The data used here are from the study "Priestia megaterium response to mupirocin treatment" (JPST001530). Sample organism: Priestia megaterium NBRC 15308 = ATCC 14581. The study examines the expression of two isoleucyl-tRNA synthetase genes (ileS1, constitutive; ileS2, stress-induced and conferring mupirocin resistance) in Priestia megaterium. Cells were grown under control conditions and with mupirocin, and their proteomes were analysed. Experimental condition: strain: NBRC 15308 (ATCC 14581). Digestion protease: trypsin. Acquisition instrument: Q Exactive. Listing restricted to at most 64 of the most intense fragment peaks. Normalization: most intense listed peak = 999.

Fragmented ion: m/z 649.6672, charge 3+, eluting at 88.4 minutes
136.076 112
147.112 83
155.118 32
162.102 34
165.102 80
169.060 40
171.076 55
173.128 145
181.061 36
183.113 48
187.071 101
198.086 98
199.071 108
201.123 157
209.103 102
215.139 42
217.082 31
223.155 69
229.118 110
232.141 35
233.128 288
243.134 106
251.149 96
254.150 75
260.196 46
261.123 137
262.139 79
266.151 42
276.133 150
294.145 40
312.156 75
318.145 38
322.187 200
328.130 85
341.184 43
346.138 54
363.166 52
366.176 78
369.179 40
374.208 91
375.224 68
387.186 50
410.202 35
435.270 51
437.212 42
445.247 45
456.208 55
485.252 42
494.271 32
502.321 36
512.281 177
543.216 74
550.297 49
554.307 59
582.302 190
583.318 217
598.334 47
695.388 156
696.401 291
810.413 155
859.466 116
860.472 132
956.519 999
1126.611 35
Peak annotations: 136.076 -> imm. Y; 147.112 -> y1; 199.071 -> b2-H2O; 217.082 -> b2; 262.139 -> y2; 322.187 -> LAH internal; 346.138 -> b3-H2O; 363.166 -> SFQ internal; 366.176 -> HID internal; 374.208 -> IPY internal; 375.224 -> y3; 387.186 -> SIEG internal; 435.270 -> LAHI internal; 437.212 -> AHID internal; 445.247 -> PYLA internal; 485.252 -> YLAH internal; 494.271 -> y4-H2O; 512.281 -> y4; 582.302 -> PYLAH internal; 583.318 -> y5; 695.388 -> PYLAHI internal; 696.401 -> y6; 859.466 -> y7; 956.519 -> y8; 1126.611 -> y10
Match: ESFQSIEGIPYLAHIDK - high
Modified residues: none | Formula: C89H135N21O28 | Precursor error: +0.6 ppm | Cleavages seen: 10 of 16 | From protein: Putative alp7A (BG04_5864, A0A0B6AWW0) | Precursor neutral mass: 1945.980 Da | Order not fixed by the main ion series: E1-S2, F3-E7, G8-I9